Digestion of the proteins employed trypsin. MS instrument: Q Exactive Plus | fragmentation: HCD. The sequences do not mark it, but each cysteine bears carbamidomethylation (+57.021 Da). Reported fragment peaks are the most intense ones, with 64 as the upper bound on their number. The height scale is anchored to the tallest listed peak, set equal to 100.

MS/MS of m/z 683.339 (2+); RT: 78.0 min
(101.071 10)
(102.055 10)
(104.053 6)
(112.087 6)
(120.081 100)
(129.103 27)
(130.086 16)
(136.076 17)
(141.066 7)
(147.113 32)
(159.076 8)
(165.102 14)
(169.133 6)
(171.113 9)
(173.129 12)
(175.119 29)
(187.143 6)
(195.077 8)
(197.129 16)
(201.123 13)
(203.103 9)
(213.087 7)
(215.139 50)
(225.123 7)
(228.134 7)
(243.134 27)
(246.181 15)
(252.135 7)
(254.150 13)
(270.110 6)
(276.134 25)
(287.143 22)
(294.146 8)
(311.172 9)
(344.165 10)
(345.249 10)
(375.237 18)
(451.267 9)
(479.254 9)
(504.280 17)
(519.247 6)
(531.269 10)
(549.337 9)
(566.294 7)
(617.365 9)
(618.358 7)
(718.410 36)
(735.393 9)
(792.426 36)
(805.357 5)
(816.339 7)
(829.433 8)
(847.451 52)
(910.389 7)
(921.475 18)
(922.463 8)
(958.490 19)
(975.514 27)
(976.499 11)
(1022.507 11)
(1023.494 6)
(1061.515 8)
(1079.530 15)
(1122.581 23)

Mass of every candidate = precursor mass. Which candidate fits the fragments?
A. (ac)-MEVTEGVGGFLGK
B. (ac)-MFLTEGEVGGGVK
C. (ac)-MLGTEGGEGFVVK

Candidate C.

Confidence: near certain, 99%
Fragment assignments: 102.055 [imm E], 104.053 [imm M], 120.081 [imm F], 129.103 [y1-H2O], 130.086 [y1-NH3], 147.113 [y1], 246.181 [y2], 287.143 [b2], 344.165 [b3], 345.249 [y3], 531.269 [y11-H2O^2], 549.337 [y5], 735.393 [y7], 792.426 [y8], 921.475 [y9], 1022.507 [y10], 1061.515 [y11-H2O], 1079.530 [y11]
Likely co-fragmented peptide: ELFQETLESLR [z=2] - 175.119 [y1], 243.134 [b2], 375.237 [y3], 504.280 [y4], 617.365 [y5], 718.410 [y6], 847.451 [y7], 975.514 [y8], 1122.581 [y9]